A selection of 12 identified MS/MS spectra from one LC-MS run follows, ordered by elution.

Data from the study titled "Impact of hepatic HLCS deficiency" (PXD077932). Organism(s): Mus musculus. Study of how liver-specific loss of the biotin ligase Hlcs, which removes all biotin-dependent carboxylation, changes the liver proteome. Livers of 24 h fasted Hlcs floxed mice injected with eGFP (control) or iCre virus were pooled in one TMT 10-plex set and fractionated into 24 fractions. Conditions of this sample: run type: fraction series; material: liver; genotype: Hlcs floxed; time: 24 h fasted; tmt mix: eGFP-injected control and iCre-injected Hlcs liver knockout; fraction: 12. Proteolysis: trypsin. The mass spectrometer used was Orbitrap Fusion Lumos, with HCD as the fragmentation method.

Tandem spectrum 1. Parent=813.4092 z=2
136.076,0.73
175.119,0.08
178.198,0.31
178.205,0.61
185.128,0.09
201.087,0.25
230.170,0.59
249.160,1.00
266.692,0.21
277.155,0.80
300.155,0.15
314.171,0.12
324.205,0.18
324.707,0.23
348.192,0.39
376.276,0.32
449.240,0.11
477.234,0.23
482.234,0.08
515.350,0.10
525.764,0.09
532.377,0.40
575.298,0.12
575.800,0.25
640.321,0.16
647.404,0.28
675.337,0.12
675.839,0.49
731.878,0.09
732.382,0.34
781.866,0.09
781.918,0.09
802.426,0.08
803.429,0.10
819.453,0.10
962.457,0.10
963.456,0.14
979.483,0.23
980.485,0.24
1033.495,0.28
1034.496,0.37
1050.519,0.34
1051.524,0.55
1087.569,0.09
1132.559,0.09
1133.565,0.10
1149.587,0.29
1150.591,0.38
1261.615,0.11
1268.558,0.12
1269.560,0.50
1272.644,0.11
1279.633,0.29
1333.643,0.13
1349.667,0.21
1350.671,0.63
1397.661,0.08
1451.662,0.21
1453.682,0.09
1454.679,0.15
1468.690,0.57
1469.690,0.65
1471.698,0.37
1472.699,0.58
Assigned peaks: 376.276 = y1, 532.377 = y2, 647.404 = y3, 819.453 = y5, 979.483 = y6, 1050.519 = y7, 525.764 = y7++, 1149.587 = y8, 575.298 = y8++, 1349.667 = y10, 675.337 = y10++, 731.878 = y11++, 277.155 = b2, 348.192 = b3, 477.234 = b4, 515.350 = y2-NH3, 802.426 = y5-NH3, 962.457 = y6-NH3, 1033.495 = y7-NH3, 1132.559 = y8-NH3, 1261.615 = y9-NH3, 249.160 = a2, 449.240 = a4, 300.155 = int. AEV, 314.171 = int. LAE, 136.076 = immonium Y, 230.170 = intact tag, 980.485 = y6 iso1, 1133.565 = y8-NH3 iso1, 1150.591 = y8 iso1
Candidates, best first:
1. YLAEVAC[+57.0215]GDDRK[+229.1629], probability 99%
Formula: C66[13C]4H113N18[15N]O23S | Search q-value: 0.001 | Observed mass: 1624.804 Da

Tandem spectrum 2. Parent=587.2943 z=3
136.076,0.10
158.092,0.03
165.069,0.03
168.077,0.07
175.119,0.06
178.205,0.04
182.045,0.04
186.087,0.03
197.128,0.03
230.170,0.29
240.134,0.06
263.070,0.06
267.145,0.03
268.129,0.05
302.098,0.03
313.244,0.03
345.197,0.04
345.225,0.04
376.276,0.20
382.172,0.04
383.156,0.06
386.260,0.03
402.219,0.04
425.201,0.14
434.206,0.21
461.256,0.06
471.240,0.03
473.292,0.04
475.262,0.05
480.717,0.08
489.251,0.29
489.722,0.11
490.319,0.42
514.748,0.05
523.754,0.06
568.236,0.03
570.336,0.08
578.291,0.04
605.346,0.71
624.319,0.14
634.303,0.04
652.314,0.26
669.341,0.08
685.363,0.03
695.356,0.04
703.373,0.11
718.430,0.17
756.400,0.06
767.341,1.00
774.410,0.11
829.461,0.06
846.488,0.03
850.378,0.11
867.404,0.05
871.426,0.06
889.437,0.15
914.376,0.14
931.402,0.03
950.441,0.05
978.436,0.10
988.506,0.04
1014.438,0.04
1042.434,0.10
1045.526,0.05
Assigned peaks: 376.276 = y1, 490.319 = y2, 605.346 = y3, 718.430 = y4, 846.488 = y5, 345.197 = b1, 402.219 = b2, 489.251 = b3, 652.314 = b4, 767.341 = b5, 914.376 = b6, 1042.434 = b7, 473.292 = y2-NH3, 829.461 = y5-NH3, 471.240 = b3-H2O, 634.303 = b4-H2O, 850.378 = b6-CH4SO, 978.436 = b7-CH4SO, 461.256 = a3, 624.319 = a4, 1014.438 = a7, 263.070 = int. DM[+15.9949], 136.076 = immonium Y, 230.170 = intact tag
Candidates, best first:
1. [+229.1629]-DGSYDM[+15.9949]QIDNK[+229.1629], probability 90%
Formula: C68[13C]8H120N16[15N]2O27S | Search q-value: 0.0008 | Observed mass: 1758.861 Da

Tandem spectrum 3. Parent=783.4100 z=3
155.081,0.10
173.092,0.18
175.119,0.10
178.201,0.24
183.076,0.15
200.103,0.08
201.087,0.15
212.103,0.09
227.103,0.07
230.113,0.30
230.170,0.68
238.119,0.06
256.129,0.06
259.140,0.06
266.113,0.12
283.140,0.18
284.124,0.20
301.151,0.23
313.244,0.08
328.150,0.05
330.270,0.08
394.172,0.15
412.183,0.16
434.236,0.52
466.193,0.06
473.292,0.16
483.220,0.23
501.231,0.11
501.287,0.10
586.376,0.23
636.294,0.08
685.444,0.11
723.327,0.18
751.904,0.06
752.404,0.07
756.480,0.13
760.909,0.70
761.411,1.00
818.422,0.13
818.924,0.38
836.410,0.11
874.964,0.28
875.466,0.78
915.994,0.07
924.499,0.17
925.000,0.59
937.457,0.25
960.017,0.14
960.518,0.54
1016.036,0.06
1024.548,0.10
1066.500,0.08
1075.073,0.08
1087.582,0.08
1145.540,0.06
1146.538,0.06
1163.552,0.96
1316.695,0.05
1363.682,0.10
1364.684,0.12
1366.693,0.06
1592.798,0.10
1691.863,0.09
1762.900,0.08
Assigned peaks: 175.119 = y1, 434.236 = y4, 636.294 = y6, 723.327 = y7, 836.410 = y8, 937.457 = y9, 1066.500 = y10, 1163.552 = y11, 760.909 = y12++, 818.422 = y13++, 874.964 = y14++, 924.499 = y15++, 960.017 = y16++, 201.087 = b2, 501.231 = b5, 259.140 = y2-NH3, 1145.540 = y11-H2O, 751.904 = y12-H2O++, 915.994 = y15-NH3++, 183.076 = b2-H2O, 284.124 = b3-H2O, 412.183 = b4-H2O, 483.220 = b5-H2O, 173.092 = a2, 200.103 = int. QA, 212.103 = int. TQ-H2O, 227.103 = int. PE, 230.113 = int. TQ, 283.140 = int. ATQ-H2O, 301.151 = int. ATQ, 328.150 = int. PET, 473.292 = int. DK[+229.1629], 586.376 = int. LDK[+229.1629], 685.444 = int. VLDK[+229.1629], 230.170 = intact tag, 752.404 = y12-H2O++ iso1, 761.411 = y12++ iso1, 1146.538 = y11-H2O iso1
Candidates, best first:
1. EATQAVLDK[+229.1629]PETLSSDASTR, probability 99%
Formula: C95[13C]4H167N26[15N]O38 | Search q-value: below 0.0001 | Observed mass: 2347.208 Da

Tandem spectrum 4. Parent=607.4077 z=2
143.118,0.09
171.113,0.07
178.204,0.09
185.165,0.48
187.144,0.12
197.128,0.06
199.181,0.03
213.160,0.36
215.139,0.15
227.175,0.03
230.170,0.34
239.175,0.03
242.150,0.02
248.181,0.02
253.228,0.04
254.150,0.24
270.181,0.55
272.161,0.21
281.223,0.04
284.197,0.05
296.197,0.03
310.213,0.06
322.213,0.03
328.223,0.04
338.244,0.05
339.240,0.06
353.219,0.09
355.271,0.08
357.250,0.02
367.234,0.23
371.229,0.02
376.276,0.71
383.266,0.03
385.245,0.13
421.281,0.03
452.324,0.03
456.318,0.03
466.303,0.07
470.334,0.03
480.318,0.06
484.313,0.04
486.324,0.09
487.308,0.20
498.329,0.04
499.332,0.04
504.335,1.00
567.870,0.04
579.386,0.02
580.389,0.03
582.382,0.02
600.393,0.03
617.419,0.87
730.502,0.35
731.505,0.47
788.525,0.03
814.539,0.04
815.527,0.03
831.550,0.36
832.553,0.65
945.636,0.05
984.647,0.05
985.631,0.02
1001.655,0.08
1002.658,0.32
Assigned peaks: 376.276 = y1, 504.335 = y2, 617.419 = y3, 730.502 = y4, 831.550 = y5, 1001.655 = y7, 213.160 = b2, 270.181 = b3, 383.266 = b4, 484.313 = b5, 486.324 = y2-H2O, 487.308 = y2-NH3, 600.393 = y3-NH3, 466.303 = b5-H2O, 579.386 = b6-H2O, 185.165 = a2, 355.271 = a4, 456.318 = a5, 143.118 = int. LG-CO, 171.113 = int. LG, 187.144 = int. LT-CO, 197.128 = int. LT-H2O, 199.181 = int. LL-CO, 215.139 = int. LT, 227.175 = int. LL, 242.150 = int. LQ, 254.150 = int. GLT-H2O, 272.161 = int. GLT, 284.197 = int. LGL, 310.213 = int. LTL-H2O, 328.223 = int. LTL, 385.245 = int. LGLT, 230.170 = intact tag
Candidates, best first:
1. VLGLTLLQK[+229.1629], probability 99%
Formula: C54[13C]4H105N12[15N]O14 | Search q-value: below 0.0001 | Observed mass: 1212.801 Da

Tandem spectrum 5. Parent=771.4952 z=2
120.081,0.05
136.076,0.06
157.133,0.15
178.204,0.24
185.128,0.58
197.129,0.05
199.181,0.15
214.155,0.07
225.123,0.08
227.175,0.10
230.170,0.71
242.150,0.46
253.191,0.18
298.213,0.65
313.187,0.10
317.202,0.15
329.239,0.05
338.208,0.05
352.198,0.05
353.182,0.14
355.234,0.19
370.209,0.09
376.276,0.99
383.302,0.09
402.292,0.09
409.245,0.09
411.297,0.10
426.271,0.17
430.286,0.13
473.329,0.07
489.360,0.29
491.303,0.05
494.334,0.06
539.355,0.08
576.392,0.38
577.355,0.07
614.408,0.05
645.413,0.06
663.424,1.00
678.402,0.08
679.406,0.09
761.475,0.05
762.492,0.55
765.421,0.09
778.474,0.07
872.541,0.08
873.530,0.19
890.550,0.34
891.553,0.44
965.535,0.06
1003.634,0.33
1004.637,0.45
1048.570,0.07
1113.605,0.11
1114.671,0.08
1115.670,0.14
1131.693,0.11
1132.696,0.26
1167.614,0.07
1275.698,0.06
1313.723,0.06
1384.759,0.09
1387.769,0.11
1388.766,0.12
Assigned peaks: 376.276 = y1, 489.360 = y2, 576.392 = y3, 663.424 = y4, 762.492 = y5, 890.550 = y6, 1003.634 = y7, 1131.693 = y8, 185.128 = b2, 298.213 = b3, 411.297 = b4, 539.355 = b5, 645.413 = y4-H2O, 872.541 = y6-H2O, 873.530 = y6-NH3, 1114.671 = y8-NH3, 157.133 = a2, 383.302 = a4, 199.181 = int. LI-CO, 214.155 = int. IQ-CO, 227.175 = int. LI, 242.150 = int. IQ, 355.234 = int. LIQ, 370.209 = int. QLQ, 426.271 = int. ALIQ, 230.170 = intact tag
Candidates, best first:
1. LALIQLQVSSIK[+229.1629], probability 99%
Formula: C68[13C]4H129N16[15N]O19 | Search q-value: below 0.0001 | Observed mass: 1540.976 Da

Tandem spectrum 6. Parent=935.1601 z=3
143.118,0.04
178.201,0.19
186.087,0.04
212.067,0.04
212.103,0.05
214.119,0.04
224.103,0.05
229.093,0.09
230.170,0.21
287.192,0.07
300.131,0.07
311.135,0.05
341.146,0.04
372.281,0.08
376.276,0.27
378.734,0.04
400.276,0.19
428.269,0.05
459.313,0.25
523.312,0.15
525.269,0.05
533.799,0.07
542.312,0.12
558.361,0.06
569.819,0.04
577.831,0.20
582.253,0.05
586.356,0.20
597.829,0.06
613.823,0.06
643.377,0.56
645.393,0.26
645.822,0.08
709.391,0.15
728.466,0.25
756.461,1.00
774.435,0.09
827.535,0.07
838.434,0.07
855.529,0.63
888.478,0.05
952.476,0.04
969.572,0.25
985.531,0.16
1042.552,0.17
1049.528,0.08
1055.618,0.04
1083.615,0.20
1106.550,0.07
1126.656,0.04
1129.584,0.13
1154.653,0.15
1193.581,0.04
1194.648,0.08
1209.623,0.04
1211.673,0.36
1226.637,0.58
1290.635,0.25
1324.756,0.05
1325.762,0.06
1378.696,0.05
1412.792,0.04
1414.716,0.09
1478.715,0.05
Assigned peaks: 376.276 = y1, 523.312 = y2, 709.391 = y3, 838.434 = y4, 952.476 = y5, 1049.528 = y6, 525.269 = y6++, 1106.550 = y7, 1193.581 = y8, 1290.635 = y9, 645.822 = y9++, 1478.715 = y11, 287.192 = b1, 400.276 = b2, 586.356 = b3, 643.377 = b4, 756.461 = b5, 855.529 = b6, 969.572 = b7, 1083.615 = b8, 1154.653 = b9, 1211.673 = b10, 1324.756 = b11, 459.313 = y2-CH4SO, 645.393 = y3-CH4SO, 774.435 = y4-CH4SO, 888.478 = y5-CH4SO, 985.531 = y6-CH4SO, 1042.552 = y7-CH4SO, 1129.584 = y8-CH4SO, 1226.637 = y9-CH4SO, 613.823 = y9-CH4SO++, 1414.716 = y11-CH4SO, 1194.648 = b10-NH3, 372.281 = a2, 558.361 = a3, 728.466 = a5, 827.535 = a6, 1055.618 = a8, 1126.656 = a9, 186.087 = int. NA, 212.103 = int. PN, 214.119 = int. VN, 229.093 = int. NN, 300.131 = int. NNA, 341.146 = int. PNE, 582.253 = int. PSGPNE, 230.170 = intact tag, 1325.762 = b11 iso1
Candidates, best first:
1. [+229.1629]-GLWGLVNNAGISTPSGPNEWM[+15.9949]K[+229.1629] at M+1, probability 99%
Formula: C120[13C]8H198N30[15N]2O36S | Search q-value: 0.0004 | Observed mass: 2802.458 Da (M+1 peak)

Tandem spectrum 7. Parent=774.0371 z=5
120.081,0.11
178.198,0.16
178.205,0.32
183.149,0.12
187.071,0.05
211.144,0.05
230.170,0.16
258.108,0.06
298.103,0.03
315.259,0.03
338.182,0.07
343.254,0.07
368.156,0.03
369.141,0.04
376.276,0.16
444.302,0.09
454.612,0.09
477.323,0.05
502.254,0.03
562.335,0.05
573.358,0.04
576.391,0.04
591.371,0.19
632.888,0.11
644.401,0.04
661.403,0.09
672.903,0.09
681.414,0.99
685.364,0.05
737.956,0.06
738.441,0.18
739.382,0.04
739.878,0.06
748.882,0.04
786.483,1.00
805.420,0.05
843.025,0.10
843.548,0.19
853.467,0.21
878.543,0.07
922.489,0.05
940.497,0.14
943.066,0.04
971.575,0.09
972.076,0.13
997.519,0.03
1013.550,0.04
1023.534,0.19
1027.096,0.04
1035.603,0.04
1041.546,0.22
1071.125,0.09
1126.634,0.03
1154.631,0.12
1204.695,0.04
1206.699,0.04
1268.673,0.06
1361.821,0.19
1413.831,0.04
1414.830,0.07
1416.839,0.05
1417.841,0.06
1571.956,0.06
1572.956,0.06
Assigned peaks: 376.276 = y1, 477.323 = y2, 576.391 = y3, 843.548 = y6, 632.888 = y10++, 1361.821 = y11, 681.414 = y11++, 454.612 = y11+++, 737.956 = y12++, 1571.956 = y13, 786.483 = y13++, 843.025 = y14++, 878.543 = y15++, 943.066 = y16++, 971.575 = y17++, 1035.603 = y18++, 1071.125 = y19++, 343.254 = b1, 444.302 = b2, 591.371 = b3, 738.441 = b4, 853.467 = b5, 940.497 = b6, 1041.546 = b7, 1154.631 = b8, 1268.673 = b9, 672.903 = y11-NH3++, 1027.096 = y18-NH3++, 573.358 = b3-H2O, 922.489 = b6-H2O, 1023.534 = b7-H2O, 315.259 = a1, 1013.550 = a7, 1126.634 = a8, 183.149 = int. LP-CO, 187.071 = int. GE, 211.144 = int. LP, 258.108 = int. GEA, 120.081 = immonium F, 230.170 = intact tag, 972.076 = y17++ iso1, 1572.956 = y13 iso1
Candidates, best first:
1. [+229.1629]-LTFFN[+0.9840]STLNTSGLVAQGEALPIPGAHRPGLVTK[+229.1629], probability 99%
Formula: C170[13C]8H287N43[15N]2O50 | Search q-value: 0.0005 | Observed mass: 3865.149 Da

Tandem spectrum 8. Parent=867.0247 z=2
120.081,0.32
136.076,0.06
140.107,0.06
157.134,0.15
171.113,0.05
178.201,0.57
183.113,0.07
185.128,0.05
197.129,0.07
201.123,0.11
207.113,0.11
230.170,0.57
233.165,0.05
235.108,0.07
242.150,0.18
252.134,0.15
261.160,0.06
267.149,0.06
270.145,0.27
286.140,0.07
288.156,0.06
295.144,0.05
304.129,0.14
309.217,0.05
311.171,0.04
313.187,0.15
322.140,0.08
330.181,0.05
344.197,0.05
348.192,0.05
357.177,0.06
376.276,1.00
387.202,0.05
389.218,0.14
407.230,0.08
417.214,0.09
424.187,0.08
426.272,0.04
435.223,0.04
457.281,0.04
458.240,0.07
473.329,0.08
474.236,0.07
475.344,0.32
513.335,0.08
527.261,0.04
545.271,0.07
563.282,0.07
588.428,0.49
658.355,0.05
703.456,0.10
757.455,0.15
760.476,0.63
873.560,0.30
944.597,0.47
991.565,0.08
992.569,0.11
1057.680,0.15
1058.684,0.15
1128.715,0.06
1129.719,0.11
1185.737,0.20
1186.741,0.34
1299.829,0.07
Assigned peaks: 376.276 = y1, 475.344 = y2, 588.428 = y3, 703.456 = y4, 760.476 = y5, 873.560 = y6, 944.597 = y7, 1057.680 = y8, 1128.715 = y9, 1185.737 = y10, 201.123 = b2, 288.156 = b3, 435.223 = b4, 183.113 = b2-H2O, 270.145 = b3-H2O, 417.214 = b4-H2O, 658.355 = b7-H2O, 407.230 = a4, 157.134 = int. AI-CO, 171.113 = int. IG, 185.128 = int. AI, 207.113 = int. SF-CO, 233.165 = int. FI-CO, 235.108 = int. SF, 242.150 = int. IGA, 261.160 = int. FI, 286.140 = int. IGD, 304.129 = int. SSF-H2O, 313.187 = int. GAIA, 322.140 = int. SSF, 330.181 = int. SFI-H2O, 348.192 = int. SFI, 357.177 = int. AIGD, 389.218 = int. FIGA, 120.081 = immonium F, 230.170 = intact tag, 1058.684 = y8 iso1
Candidates, best first:
1. LSSFIGAIAIGDLVK[+229.1629], probability 99%
Formula: C78[13C]4H138N17[15N]O22 | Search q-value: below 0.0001 | Observed mass: 1732.035 Da

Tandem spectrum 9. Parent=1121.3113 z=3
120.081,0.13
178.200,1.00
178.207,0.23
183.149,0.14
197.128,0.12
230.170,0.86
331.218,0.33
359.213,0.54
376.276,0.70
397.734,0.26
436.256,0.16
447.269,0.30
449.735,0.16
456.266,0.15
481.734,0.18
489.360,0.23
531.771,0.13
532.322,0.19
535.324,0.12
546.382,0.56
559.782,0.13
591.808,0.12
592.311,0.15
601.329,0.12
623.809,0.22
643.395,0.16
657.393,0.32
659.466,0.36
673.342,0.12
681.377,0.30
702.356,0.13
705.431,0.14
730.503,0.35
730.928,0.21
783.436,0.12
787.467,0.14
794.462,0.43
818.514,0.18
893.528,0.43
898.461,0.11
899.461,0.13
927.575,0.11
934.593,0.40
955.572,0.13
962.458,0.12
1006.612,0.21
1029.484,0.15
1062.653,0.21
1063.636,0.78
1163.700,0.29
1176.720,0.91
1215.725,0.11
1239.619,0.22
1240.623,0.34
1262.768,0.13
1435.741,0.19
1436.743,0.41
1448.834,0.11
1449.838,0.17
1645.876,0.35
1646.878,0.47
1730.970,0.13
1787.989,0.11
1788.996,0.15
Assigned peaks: 376.276 = y1, 489.360 = y2, 546.382 = y3, 659.466 = y4, 730.503 = y5, 934.593 = y7, 1062.653 = y8, 1163.700 = y9, 1262.768 = y10, 1448.834 = y12, 1730.970 = y15, 1787.989 = y16, 359.213 = b1, 456.266 = b2, 681.377 = b4, 794.462 = b5, 893.528 = b6, 1006.612 = b7, 1063.636 = b8, 1176.720 = b9, 657.393 = b10++, 730.928 = b11++, 787.467 = b12++, 331.218 = a1, 436.256 = int. PPQL, 535.324 = int. PPQLV, 120.081 = immonium F, 230.170 = intact tag, 1449.838 = y12 iso1, 1788.996 = y16 iso1
Candidates, best first:
1. [+229.1629]-EPPQLVLGLHFLGPNAGEVTQGFALGIK[+229.1629] at M+1, probability 99%
Formula: C151[13C]8H252N36[15N]2O41 | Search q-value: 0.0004 | Observed mass: 3360.912 Da (M+1 peak)

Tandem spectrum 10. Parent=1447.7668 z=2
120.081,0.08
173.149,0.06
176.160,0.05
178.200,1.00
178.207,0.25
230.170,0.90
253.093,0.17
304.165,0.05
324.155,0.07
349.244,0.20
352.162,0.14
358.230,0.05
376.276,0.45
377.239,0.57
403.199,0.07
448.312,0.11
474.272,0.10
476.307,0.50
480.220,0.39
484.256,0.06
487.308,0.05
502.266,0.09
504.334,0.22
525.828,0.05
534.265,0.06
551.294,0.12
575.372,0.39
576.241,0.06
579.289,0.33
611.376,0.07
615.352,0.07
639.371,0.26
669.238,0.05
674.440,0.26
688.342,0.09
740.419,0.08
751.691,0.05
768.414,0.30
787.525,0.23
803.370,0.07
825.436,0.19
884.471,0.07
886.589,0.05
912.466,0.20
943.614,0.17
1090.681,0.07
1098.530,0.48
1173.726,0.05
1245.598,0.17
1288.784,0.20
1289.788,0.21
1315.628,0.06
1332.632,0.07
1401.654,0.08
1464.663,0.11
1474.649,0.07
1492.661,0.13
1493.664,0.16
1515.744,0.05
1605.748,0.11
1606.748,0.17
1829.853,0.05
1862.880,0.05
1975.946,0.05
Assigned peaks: 376.276 = y1, 504.334 = y2, 575.372 = y3, 674.440 = y4, 787.525 = y5, 886.589 = y6, 943.614 = y7, 1090.681 = y8, 1288.784 = y10, 377.239 = b1, 476.307 = b2, 639.371 = b3, 768.414 = b4, 825.436 = b5, 912.466 = b6, 1098.530 = b8, 1245.598 = b9, 1332.632 = b10, 1492.661 = b11, 1605.748 = b12, 487.308 = y2-NH3, 1173.726 = y9-H2O, 1474.649 = b11-H2O, 349.244 = a1, 448.312 = a2, 611.376 = a3, 740.419 = a4, 884.471 = a6, 1464.663 = a11, 304.165 = int. FGV, 403.199 = int. PTFG, 502.266 = int. PTFGV, 615.352 = int. PTFGVI, 120.081 = immonium F, 230.170 = intact tag, 1289.788 = y10 iso1, 1493.664 = b11 iso1, 1606.748 = b12 iso1
Candidates, best first:
1. [+229.1629]-FVYEGSADFSC[+57.0215]LPTFGVIVAQK[+229.1629] at M+1, probability 99%
Formula: C129[13C]8H207N27[15N]2O37S | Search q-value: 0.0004 | Observed mass: 2893.519 Da (M+1 peak)

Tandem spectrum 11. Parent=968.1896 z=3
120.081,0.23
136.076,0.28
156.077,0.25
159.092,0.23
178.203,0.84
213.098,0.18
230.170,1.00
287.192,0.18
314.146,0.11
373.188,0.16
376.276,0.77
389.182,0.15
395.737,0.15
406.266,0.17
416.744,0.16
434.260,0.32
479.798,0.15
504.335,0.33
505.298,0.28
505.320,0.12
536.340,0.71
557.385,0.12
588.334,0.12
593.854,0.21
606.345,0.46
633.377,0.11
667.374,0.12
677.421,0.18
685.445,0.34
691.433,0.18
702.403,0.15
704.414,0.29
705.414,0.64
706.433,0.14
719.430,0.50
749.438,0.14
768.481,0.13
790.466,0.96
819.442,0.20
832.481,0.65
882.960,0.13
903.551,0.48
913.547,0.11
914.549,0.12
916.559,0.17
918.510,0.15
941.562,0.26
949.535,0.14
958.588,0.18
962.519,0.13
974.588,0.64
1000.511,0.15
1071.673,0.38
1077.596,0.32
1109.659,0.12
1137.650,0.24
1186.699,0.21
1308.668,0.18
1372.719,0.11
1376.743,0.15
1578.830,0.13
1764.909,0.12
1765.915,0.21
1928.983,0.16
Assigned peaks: 376.276 = y1, 505.320 = y2, 958.588 = y6, 479.798 = y6++, 1071.673 = y7, 536.340 = y7++, 1186.699 = y8, 593.854 = y8++, 1578.830 = y11, 1764.909 = y12, 882.960 = y12++, 287.192 = b1, 434.260 = b2, 505.298 = b3, 606.345 = b4, 719.430 = b5, 790.466 = b6, 903.551 = b7, 974.588 = b8, 1137.650 = b9, 941.562 = y6-NH3, 588.334 = b4-H2O, 406.266 = a2, 691.433 = a5, 1109.659 = a9, 120.081 = immonium F, 136.076 = immonium Y, 159.092 = immonium W, 230.170 = intact tag, 1765.915 = y12 iso1
Candidates, best first:
1. [+229.1629]-GFATLALAYWNYDDLPSRLEK[+229.1629] at M+1, probability 99%
Formula: C130[13C]8H207N29[15N]2O37 | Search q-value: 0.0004 | Observed mass: 2901.547 Da (M+1 peak)

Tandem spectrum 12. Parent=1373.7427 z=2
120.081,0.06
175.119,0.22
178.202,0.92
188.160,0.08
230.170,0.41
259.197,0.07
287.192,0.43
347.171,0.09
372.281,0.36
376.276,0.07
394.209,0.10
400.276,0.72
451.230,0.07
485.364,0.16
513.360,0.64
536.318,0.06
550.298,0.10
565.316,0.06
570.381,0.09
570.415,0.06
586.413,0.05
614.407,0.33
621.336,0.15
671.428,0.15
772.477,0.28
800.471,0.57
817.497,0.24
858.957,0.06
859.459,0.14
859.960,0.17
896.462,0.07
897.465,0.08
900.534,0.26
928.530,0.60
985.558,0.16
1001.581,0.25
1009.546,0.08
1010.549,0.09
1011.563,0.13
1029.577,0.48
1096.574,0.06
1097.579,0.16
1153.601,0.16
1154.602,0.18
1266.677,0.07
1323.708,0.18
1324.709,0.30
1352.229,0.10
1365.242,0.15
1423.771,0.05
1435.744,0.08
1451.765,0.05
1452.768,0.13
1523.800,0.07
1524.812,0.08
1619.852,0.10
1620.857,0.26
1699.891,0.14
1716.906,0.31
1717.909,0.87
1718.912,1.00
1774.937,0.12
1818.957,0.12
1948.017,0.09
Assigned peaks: 175.119 = y1, 550.298 = y4, 621.336 = y5, 896.462 = y7, 1009.546 = y8, 1096.574 = y9, 1153.601 = y10, 1266.677 = y11, 1323.708 = y12, 1451.765 = y13, 1619.852 = y15, 1716.906 = y16, 858.957 = y16++, 287.192 = b1, 400.276 = b2, 513.360 = b3, 614.407 = b4, 671.428 = b5, 800.471 = b6, 928.530 = b7, 1029.577 = b8, 1699.891 = y16-NH3, 1011.563 = b8-H2O, 1718.912 = b16-H2O, 259.197 = a1, 372.281 = a2, 485.364 = a3, 586.413 = a4, 772.477 = a6, 900.534 = a7, 1001.581 = a8, 347.171 = int. FQA, 394.209 = int. PPAQ, 451.230 = int. PPAQG, 120.081 = immonium F, 230.170 = intact tag, 859.459 = y16++ iso1, 859.960 = y16++ iso2, 897.465 = y7 iso1, 1010.549 = y8 iso1, 1097.579 = y9 iso1, 1154.602 = y10 iso1, 1324.709 = y12 iso1, 1452.768 = y13 iso1, 1620.857 = y15 iso1, 1717.909 = y16 iso1
Candidates, best first:
1. [+229.1629]-GLLTGEQTPPAQGLGSLFQAFVER at M+1, probability 99%
Formula: C121[13C]4H198N31[15N]O37 | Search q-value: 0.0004 | Observed mass: 2745.471 Da (M+1 peak)